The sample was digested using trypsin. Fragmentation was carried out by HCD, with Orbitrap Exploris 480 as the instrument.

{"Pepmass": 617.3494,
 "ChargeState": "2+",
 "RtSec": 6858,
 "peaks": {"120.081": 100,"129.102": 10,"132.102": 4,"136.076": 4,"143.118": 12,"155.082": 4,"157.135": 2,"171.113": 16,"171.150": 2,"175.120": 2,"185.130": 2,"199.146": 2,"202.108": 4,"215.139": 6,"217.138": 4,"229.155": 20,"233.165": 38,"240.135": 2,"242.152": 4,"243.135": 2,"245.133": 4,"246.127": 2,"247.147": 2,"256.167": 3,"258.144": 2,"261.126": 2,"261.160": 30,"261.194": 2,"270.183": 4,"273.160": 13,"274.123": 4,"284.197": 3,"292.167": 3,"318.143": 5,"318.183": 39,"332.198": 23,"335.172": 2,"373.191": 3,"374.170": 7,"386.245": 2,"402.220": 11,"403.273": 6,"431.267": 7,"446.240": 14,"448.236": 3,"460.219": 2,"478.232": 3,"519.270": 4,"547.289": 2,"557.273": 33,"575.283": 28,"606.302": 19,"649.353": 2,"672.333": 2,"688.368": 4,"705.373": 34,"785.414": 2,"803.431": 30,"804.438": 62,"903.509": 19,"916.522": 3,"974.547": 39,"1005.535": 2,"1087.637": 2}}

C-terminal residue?
L/I = leucine or isoleucine.

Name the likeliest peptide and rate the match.
GLFLPGYKEPL
Confidence in the match: high, 99%

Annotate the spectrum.
y1 +L: 132.102
y2 +P: 229.155
y5 +YKE: 649.353
y7 +PG: 803.431
y7++: 402.220
y8 +L: 916.522
b2 +GL: 171.113
b3 +F: 318.183
b4 +L: 431.267
b9: 1005.535
y6-H2O: 688.368
y7-H2O: 785.414
a2: 143.118
a4: 403.273
internal PGY: 318.143
internal PGYK: 446.240
internal GYKE: 478.232
internal PGYKE: 575.283
internal PGYKEP: 672.333
immonium F: 120.081
immonium Y: 136.076

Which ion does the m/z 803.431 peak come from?
The annotation at m/z 803.431 is y7, which stands for the last 7 residues (PGYKEPL), charge 1+.